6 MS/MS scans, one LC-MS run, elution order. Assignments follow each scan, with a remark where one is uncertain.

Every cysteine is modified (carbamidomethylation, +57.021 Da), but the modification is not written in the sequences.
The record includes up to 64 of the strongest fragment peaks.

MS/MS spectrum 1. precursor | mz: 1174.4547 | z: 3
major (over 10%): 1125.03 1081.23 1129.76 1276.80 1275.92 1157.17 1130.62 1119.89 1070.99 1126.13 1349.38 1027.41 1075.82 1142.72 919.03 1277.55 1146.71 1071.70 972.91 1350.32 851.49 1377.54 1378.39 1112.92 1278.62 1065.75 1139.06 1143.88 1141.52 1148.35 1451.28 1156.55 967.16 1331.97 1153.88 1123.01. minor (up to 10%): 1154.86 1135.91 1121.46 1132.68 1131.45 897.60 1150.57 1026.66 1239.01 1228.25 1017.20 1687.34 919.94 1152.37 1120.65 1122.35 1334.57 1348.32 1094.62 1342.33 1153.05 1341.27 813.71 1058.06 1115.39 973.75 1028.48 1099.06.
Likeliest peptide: SPEESSDSSSSIGESSENEEEEEEDDAVSCQR at M+1 (prob. 0.60); or something else (prob. 0.40)
Labelled peaks:
ion	m/z
y18 2+	1071.70
y19 2+	1135.91
b22 2+	1157.17
b25-H2O 2+	1334.57

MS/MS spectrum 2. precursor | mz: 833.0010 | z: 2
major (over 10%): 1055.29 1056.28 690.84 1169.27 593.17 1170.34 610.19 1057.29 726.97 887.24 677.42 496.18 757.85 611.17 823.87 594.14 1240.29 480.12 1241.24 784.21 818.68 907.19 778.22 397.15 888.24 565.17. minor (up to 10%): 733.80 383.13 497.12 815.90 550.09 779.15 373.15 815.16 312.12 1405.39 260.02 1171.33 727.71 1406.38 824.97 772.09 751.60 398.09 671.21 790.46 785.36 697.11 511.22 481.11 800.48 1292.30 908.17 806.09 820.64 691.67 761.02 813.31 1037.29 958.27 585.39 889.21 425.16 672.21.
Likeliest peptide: VLVIANPAN[+0.9840]TNALILK (prob. 0.55); or VLVIANPANTN[+0.9840]ALILK (prob. 0.40)
The peaks do not settle the modification site.
Labelled peaks for the first candidate:
ion	m/z
y2	260.02
y3	373.15
y6	671.21
y7	772.09
y8	887.24
y9	958.27
y10	1055.29
y11	1169.27
y12	1240.29
y13 2+	677.42
y14 2+	726.97
b3	312.12
b4	425.16
b5	496.18
b6	610.19
b8	778.22
b13	1292.30
b14	1405.39
y10-H2O	1037.29
b6-NH3	593.17
a4	397.15
precursor-H2O 2+	823.87
b6-NH3 isotope	594.14
b6 isotope	611.17
y8 isotope	888.24
y10 isotope	1056.28
y11 isotope	1170.34
y12 isotope	1241.24
b14 isotope	1406.38

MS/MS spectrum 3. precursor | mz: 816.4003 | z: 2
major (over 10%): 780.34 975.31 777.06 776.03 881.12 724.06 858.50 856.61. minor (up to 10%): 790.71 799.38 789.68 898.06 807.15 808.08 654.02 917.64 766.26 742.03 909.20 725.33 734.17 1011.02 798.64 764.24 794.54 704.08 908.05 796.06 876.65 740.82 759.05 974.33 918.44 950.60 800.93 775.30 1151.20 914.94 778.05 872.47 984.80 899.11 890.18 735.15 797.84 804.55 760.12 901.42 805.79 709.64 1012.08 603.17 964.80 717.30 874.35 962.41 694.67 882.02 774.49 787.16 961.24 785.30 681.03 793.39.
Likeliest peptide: no peptide assigned

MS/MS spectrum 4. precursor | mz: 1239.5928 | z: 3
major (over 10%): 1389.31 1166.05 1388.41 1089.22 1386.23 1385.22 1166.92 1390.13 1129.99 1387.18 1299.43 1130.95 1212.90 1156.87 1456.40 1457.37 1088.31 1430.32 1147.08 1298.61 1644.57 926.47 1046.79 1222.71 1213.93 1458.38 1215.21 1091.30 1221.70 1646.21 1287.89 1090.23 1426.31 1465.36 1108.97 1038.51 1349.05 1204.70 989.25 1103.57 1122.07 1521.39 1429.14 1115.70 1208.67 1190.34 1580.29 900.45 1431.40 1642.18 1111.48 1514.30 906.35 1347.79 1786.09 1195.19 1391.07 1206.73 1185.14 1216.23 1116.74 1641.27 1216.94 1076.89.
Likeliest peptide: VM[+15.9949]TILDVLSN[+0.9840]HSVDEEYLGQAPEASWEEEPAIK (prob. 0.50); or VM[+15.9949]TILDVLSNHSVDEEYLGQAPEASWEEEPAIK at M+1 (prob. 0.05); or something else (prob. 0.45)
The 1 Da shift has two readings: isotope or deamidation.
Labelled peaks for the first candidate:
ion	m/z
y12	1385.22
y13	1456.40
y21 2+	1195.19
y26 2+	1465.36
b13	1426.31
b16 2+	900.45
b18 2+	1038.51
b22 2+	1215.21
b32 2+	1786.09
y9 or y19 2+	1088.31
y13 isotope	1457.37

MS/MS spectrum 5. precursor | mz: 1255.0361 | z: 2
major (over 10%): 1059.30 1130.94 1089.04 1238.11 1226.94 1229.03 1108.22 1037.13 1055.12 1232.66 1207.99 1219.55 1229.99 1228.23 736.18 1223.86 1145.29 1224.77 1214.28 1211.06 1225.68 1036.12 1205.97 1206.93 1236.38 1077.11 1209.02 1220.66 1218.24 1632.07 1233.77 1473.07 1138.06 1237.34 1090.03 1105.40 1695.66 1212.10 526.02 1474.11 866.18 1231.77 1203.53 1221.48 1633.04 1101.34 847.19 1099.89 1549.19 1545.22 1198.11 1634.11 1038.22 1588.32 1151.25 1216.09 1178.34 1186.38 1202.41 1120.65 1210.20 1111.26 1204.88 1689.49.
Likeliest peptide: GPTFDMDLSDFMDGDQPISYEK at M+1 (prob. 0.50); or something else (prob. 0.50)
Labelled peaks:
ion	m/z
y4	526.02
y6	736.18
y9	1036.12
y10	1151.25
y7-NH3	847.19

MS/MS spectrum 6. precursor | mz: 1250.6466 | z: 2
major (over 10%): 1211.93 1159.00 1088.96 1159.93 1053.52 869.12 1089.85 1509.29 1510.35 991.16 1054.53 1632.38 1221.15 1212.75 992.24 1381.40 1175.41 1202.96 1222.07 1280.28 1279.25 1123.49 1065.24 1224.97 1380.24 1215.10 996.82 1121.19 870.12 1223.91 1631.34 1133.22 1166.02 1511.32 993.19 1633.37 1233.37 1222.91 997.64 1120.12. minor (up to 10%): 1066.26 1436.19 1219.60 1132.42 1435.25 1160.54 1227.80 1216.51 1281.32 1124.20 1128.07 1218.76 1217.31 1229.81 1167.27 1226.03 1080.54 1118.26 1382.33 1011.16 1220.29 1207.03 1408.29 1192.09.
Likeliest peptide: no confident match

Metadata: Digestion: trypsin. Fragment ions were generated by CID. Expect fragment mass errors of up to 0.5 m/z.